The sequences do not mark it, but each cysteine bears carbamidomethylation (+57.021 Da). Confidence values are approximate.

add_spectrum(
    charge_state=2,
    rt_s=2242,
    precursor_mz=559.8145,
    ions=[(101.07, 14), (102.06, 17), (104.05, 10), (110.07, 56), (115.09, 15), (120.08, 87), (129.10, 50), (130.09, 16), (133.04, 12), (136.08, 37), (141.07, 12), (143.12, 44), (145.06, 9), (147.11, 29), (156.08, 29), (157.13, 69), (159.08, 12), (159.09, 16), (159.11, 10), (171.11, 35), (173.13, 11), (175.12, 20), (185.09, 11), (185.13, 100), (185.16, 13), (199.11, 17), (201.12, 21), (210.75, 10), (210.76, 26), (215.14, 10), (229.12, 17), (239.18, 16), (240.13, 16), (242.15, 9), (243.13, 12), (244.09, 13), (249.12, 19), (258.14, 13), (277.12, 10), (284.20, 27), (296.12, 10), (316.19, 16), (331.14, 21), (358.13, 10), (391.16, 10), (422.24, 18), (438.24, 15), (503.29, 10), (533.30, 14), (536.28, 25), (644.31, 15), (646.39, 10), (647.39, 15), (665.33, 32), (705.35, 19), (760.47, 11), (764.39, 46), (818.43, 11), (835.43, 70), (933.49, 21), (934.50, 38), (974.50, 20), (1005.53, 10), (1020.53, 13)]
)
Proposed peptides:
* LAVAVENFQK [near certain]
Mods: none
Mass error: +1.2 ppm
Matched intensity: 47%
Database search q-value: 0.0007
Precursor neutral mass: 1117.614 Da
Peak identities: 101.07 -> imm. Q, 102.06 -> imm. E, 120.08 -> imm. F, 129.10 -> y1-H2O+, 130.09 -> y1-NH3+, 147.11 -> y1+, 157.13 -> a2+, 185.13 -> b2+, 242.15 -> int(AVA), 258.14 -> y2-NH3+, 284.20 -> b3+, 391.16 -> int(ENF), 422.24 -> y3+, 536.28 -> y4+, 665.33 -> y5+, 764.39 -> y6+, 835.43 -> y7+, 934.50 -> y8+, 1005.53 -> y9+

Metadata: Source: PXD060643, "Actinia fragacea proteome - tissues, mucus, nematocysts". Sampled organism(s): Actinia fragacea. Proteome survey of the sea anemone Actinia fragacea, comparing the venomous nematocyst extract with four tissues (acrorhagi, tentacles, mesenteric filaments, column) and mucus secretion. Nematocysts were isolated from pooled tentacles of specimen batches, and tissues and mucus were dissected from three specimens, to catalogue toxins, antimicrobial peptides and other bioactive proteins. Sample details: extract: SDT buffer protein extract, trypsin digest. The protease used was trypsin. Acquisition instrument: Q Exactive HF.